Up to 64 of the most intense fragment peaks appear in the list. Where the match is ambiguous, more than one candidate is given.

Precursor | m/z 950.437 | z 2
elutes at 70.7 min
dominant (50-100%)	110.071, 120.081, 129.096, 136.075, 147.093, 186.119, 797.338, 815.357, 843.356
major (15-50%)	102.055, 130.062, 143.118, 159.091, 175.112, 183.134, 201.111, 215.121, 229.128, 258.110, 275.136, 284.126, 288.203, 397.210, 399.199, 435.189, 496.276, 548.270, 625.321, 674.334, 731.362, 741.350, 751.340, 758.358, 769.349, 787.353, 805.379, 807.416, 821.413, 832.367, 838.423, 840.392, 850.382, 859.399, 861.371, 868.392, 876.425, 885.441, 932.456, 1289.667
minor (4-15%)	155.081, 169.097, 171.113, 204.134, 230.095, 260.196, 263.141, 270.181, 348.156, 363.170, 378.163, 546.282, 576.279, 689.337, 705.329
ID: DVYGIAWASNWQYAQQ
Probability: 0.70
Close rivals: none of these (confidence 0.30)
Fragment annotation: 275.136 is y2, 378.163 is b3, 435.189 is b4, 548.270 is b5, 805.379 is b7, 876.425 is b8, 258.110 is y2-NH3, 136.075 is immonium Y, 159.091 is immonium W

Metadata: Digestion: trypsin.